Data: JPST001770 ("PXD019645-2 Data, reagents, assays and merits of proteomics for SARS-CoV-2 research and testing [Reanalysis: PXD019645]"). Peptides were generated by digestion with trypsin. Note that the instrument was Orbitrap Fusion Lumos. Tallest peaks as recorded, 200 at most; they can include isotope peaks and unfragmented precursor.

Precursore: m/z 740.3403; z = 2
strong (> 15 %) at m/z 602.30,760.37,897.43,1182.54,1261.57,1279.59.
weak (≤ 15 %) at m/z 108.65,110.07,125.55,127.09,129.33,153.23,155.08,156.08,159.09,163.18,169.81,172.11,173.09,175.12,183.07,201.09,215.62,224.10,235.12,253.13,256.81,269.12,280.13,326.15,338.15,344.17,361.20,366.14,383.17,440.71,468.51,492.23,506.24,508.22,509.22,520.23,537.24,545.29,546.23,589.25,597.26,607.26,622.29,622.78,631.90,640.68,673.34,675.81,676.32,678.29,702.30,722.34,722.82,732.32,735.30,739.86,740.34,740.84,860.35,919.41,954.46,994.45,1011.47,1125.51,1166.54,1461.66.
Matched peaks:
110.07  imm H
127.09  int. PG-28
155.08  int. PG
159.09  imm W
173.09  a2
175.12  y1
183.07  b2-18
201.09  b2
269.12  int. PGN
280.13  b3-18
326.15  int. PGNG
344.17  y2-17
361.20  y2
383.17  int. PGNGG
506.24  y10^2+
508.22  b6-18
520.23  int. PGNGGH
545.29  y4
602.30  y5
673.34  y6
675.81  y14^2+
702.30  b8-18
760.37  y7
897.43  y8
954.46  y9
994.45  y10-17
1011.47  y10
1125.51  y11
1182.54  y12
1261.57  y13-18
1279.59  y13
Assignment: EAPGNGGHSAGPSWR
Confidence: almost certain, 99%
Modified residues: none | Mass error: +0.6 ppm | Bond coverage: 13 of 14 | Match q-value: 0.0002 | Residues the ladder does not order: P12-S13